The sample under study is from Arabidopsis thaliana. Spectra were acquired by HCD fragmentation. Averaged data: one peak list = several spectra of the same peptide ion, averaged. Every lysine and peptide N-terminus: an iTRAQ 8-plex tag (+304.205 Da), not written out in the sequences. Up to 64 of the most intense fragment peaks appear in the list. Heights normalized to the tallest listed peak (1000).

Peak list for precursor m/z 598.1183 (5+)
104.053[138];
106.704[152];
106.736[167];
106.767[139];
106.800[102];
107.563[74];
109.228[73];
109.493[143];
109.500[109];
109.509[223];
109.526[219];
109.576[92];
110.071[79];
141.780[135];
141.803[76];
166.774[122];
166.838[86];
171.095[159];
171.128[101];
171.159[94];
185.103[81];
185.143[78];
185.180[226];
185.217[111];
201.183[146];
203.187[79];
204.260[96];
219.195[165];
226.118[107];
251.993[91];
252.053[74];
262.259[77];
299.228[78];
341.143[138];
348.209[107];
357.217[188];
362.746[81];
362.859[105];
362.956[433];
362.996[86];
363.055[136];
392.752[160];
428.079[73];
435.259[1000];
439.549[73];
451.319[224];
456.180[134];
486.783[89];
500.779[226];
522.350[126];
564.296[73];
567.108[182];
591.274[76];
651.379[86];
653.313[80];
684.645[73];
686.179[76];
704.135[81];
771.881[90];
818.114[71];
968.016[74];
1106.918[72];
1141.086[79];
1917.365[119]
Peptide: LHTGVGMIFLPQDDTFMQEAK
Estimated confidence: 90%
Monoisotopic mass: 2985.5554 Da
Cleavages seen: 6 of 20
From protein: Ferredoxin-dependent glutamate synthase 1, chloroplastic/mitochondrial (GLU1, Q9ZNZ7)
Species: Arabidopsis thaliana
Ion assignments:
immonium M 104.053
immonium H 110.071
internal PQD 341.143
b4-H2O^2 348.209
b4^2 357.217
b6^2 435.259
y1 451.319
b7^2 500.779
y2 522.350
y3 651.379